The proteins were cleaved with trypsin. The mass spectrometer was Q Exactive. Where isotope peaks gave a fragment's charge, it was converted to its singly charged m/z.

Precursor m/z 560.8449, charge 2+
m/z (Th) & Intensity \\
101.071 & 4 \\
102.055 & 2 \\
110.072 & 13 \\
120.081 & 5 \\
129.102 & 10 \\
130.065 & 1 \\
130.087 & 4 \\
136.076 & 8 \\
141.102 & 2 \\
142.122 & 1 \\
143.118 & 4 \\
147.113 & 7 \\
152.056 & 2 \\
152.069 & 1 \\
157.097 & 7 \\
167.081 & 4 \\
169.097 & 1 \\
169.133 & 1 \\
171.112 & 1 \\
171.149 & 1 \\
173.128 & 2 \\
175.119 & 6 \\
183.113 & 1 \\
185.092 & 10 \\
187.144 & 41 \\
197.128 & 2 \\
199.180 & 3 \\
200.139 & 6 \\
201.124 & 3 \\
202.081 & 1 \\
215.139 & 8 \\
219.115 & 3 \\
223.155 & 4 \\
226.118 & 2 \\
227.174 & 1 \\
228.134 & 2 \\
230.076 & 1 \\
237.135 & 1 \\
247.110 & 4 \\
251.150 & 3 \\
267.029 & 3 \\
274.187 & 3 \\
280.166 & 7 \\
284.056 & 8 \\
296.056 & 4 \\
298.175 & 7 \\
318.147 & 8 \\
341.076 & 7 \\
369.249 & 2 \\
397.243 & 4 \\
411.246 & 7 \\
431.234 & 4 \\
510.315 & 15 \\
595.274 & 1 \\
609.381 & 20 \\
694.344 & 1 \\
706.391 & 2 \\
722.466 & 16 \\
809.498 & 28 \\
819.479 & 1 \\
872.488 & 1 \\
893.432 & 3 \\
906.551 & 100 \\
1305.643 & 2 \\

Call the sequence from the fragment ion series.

Precursor record: m/z 560.8449 | charge 2+ | neutral mass 1119.675 Da.

y ions, from the C-terminus, starting at water plus a proton (19.018):
y1 175.119: +156.101 = R
y2 274.187: +99.068 = V
y3 411.246: +137.059 = H
y4 510.315: +99.069 = V
y5 609.381: +99.066 = V
y6 722.466: +113.085 = L/I
y7 809.498: +87.032 = S
y8 906.551: +97.053 = P
Remaining mass between the last y ion and MH+: 214.13 = a gap that may be L/I + T (this step gives no order)

What the steps support is (214.13 Da)PSLVVHVR; they leave the rest open. Read L as L or I.

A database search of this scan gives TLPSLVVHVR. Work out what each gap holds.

214.13 = TL (calculated 214.132)
Peptide mass: 1119.676 Da (calculated).

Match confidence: very strong
Peaks accounted for:
| m/z | ion |
|---|---|
| 110.07 | imm H |
| 157.10 | int. PS-28 |
| 167.08 | int. PS-18 |
| 173.13 | int. SL-28 |
| 175.12 | y(1) |
| 183.11 | int. SL-18 |
| 185.09 | int. PS |
| 187.14 | a(2) |
| 197.13 | b(2)-18 |
| 201.12 | int. SL |
| 215.14 | b(2) |
| 237.14 | int. VH |
| 274.19 | y(2) |
| 280.17 | int. LPS-18 |
| 298.18 | int. LPS |
| 397.24 | int. PSLV |
| 411.25 | y(3) |
| 510.32 | y(4) |
| 609.38 | y(5) |
| 722.47 | y(6) |
| 809.50 | y(7) |
| 906.55 | y(8) |